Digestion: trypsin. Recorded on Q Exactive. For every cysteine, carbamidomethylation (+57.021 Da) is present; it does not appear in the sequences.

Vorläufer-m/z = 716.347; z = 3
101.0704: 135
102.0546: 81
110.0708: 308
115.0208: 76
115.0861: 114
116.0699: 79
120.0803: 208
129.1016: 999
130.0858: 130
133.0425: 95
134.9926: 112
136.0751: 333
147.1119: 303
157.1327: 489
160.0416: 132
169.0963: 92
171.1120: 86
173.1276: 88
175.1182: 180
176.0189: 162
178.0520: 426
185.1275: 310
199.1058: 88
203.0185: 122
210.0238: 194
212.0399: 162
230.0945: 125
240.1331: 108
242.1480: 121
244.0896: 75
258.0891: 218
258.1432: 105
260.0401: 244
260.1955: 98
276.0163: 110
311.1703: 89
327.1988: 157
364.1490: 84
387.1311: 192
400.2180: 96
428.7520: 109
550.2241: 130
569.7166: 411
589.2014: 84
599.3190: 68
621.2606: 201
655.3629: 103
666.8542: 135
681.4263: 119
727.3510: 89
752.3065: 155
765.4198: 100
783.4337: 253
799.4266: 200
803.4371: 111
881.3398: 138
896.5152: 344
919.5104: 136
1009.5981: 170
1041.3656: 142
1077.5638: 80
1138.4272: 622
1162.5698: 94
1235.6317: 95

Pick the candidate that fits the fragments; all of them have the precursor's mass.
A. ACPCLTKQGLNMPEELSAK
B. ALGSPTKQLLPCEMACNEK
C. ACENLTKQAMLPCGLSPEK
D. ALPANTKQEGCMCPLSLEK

B, namely ALGSPTKQLLPCEMACNEK.

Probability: 99%
Fragment assignments: Q immonium 101.0704, E immonium 102.0546, y1-H2O 129.1016, y1-NH3 130.0858, C(cam) immonium 133.0425, y1 147.1119, a2 157.1327, b2 185.1275, b3 242.1480, y2-H2O 258.1432, b4-H2O 311.1703, internal PTK 327.1988, internal PCE 387.1311, y4 550.2241, y9++ 569.7166, y5 621.2606, internal PTKQLL 681.4263, y6 752.3065, b8-H2O 765.4198, b8 783.4337, y7 881.3398, b9 896.5152, b10 1009.5981, y8 1041.3656, y9 1138.4272